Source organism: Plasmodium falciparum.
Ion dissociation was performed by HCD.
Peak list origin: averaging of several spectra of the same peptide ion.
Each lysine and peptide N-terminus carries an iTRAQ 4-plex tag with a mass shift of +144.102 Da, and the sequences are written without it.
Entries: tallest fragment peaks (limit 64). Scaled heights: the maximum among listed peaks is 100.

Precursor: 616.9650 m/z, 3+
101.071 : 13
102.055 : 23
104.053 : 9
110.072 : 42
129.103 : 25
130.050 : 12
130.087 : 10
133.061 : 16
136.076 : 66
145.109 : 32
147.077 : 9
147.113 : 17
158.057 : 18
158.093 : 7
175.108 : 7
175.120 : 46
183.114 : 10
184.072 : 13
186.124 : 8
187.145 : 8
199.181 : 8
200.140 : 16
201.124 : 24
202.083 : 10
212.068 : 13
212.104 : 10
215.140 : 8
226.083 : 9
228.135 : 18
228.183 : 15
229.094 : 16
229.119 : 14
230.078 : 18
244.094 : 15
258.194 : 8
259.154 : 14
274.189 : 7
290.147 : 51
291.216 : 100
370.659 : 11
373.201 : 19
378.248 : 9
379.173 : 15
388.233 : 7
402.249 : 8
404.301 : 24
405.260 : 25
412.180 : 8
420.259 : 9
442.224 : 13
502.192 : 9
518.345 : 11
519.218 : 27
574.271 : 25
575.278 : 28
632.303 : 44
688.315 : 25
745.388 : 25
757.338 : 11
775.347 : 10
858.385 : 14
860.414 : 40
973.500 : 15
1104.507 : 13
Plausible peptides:
#1 NNSNNSTLDIINDDR [0.99]
Elemental formula: C70[13C]3H121N24[15N]O31
Calculated monoisotopic mass: 1847.8731 Da
Matched intensity: 35%
Order not fixed by the main ion series: S3-N4, N12-D13
Marked peaks: intact tag (145.11) | y1-NH3 (158.09) | y1 (175.12) | b1 (259.15) | y2 (290.15) | b2 (373.20) | y4-NH3 (502.19) | y4 (519.22) | b4 (574.27) | y5 (632.30) | b5 (688.32) | y6 (745.39) | b6-H2O (757.34) | b6 (775.35) | b7-H2O (858.39) | y7 (860.41) | y8 (973.50) | b9 (1104.51)